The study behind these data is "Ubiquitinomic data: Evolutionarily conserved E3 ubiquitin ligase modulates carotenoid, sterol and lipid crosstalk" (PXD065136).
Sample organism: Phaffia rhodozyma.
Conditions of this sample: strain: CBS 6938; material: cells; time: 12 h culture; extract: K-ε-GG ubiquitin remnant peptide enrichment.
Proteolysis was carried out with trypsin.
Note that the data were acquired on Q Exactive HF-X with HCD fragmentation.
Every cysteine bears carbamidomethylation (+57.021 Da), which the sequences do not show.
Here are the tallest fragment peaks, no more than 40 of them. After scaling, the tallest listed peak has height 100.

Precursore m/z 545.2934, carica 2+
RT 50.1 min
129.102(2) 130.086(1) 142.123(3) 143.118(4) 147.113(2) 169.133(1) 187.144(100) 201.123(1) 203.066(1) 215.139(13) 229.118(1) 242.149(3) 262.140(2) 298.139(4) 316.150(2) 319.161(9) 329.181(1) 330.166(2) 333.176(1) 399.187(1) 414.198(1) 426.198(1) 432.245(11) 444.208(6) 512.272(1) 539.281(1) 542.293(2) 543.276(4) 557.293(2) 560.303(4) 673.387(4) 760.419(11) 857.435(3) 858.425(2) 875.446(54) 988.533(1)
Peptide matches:
- TIDSLQLGDK (secure, 99%)
Modifications: none
Calculated mass: 1088.5714 Da
Error: +0.8 ppm
Cleavages seen: 9 of 9
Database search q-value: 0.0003
Source protein: Cysteine peroxiredoxin (A0A0F7SJU4)
Residues: 161-170
Stretches of unproven order: none
Peaks accounted for: 129.102 is y1-H2O | 130.086 is y1-NH3 | 147.113 is y1 | 187.144 is a2 | 201.123 is internal-SL | 203.066 is internal-DS | 215.139 is b2 | 229.118 is internal-ID | 242.149 is internal-LQ | 262.140 is y2 | 298.139 is internal-IDS-H2O | 316.150 is internal-IDS | 319.161 is y3 | 329.181 is internal-SLQ | 330.166 is b3 | 399.187 is b4-H2O | 414.198 is internal-QLGD | 432.245 is y4 | 444.208 is internal-DSLQ | 512.272 is b5-H2O | 542.293 is y5-H2O | 543.276 is y5-NH3 | 560.303 is y5 | 673.387 is y6 | 760.419 is y7 | 857.435 is y8-H2O | 858.425 is y8-NH3 | 875.446 is y8 | 988.533 is y9